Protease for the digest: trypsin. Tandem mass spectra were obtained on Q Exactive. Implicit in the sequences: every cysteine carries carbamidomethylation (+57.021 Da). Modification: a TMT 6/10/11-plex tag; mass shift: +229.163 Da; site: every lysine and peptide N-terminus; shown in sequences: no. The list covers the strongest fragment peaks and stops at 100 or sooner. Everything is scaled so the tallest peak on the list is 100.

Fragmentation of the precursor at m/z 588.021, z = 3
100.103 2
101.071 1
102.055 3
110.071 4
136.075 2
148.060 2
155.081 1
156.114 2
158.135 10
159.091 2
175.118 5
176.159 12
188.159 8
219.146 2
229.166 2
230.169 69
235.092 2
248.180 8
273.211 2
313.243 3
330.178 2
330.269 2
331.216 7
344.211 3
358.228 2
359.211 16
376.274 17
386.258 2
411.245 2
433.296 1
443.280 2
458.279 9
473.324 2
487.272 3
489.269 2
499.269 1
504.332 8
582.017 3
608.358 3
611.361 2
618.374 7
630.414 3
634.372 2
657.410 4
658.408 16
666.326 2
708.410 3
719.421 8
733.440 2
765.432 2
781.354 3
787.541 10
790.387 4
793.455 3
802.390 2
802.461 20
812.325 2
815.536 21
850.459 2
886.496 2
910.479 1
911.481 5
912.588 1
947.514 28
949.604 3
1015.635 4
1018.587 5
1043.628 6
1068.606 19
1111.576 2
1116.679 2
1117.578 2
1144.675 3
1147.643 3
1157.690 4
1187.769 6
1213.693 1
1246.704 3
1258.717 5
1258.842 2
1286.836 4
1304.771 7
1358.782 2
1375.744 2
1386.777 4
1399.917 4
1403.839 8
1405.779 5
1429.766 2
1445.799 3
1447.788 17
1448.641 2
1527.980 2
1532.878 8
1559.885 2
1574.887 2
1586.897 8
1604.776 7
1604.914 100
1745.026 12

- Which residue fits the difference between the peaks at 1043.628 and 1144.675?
  It works out to 101.047, which fits threonine (T) (residue mass 101.048).

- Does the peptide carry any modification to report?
  The answer is no.

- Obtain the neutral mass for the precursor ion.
  1761.041 Da, i.e. (m/z − 1.00728) × 3.

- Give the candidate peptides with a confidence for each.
  EVKPMTNQK
ID confidence: 0.99

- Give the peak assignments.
  m/z 101.071: immonium Q
m/z 102.055: immonium E
m/z 230.169: cleaved tag
m/z 331.216: a1
m/z 359.211: b1
m/z 376.274: y1
m/z 458.279: b2
m/z 504.332: y2
m/z 582.017: precursor-H2O+++
m/z 618.374: y3
m/z 719.421: y4
m/z 787.541: a3
m/z 815.536: b3
m/z 850.459: y5
m/z 912.588: b4
m/z 947.514: y6
m/z 1015.635: a5
m/z 1043.628: b5
m/z 1116.679: a6
m/z 1144.675: b6
m/z 1258.717: b7
m/z 1304.771: y7
m/z 1358.782: a8
m/z 1386.777: b8
m/z 1403.839: y8

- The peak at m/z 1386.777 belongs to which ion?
  It is b8 at m/z 1386.777: the first 8 residues (EVKPMTNQ), charge 1+.

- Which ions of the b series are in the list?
  b1, b2, b3, b4, b5, b6, b7 and b8.

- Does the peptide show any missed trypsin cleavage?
  No.